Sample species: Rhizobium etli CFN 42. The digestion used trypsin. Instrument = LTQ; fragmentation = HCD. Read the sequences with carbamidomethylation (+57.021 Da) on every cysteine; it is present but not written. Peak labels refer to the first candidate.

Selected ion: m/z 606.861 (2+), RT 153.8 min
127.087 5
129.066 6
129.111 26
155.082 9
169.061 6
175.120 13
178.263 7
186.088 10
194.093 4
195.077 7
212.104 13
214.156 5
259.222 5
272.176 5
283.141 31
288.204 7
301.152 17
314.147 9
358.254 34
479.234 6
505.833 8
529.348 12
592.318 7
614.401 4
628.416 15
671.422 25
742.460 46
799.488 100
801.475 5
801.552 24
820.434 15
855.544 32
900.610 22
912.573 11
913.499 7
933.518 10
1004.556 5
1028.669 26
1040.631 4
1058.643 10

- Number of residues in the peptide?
  Length: 11 residues.

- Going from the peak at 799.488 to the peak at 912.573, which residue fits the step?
  gap=113.085; residue=leucine or isoleucine (L/I); residue mass=113.084

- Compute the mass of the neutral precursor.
  1211.707 Da, from (m/z − 1.00728) × 2.

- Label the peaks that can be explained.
  y1 +R 175.12, y2 +L 288.20, y7 799.49, y8 +I 912.57, y9 +Q 1040.63, b3 +ATQ 301.15, b2-H2O 155.08, b3-H2O 283.14

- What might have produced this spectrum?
  ATQIPVLAMLR (firm)

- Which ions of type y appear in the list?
  y1, y2, y7, y8 and y9.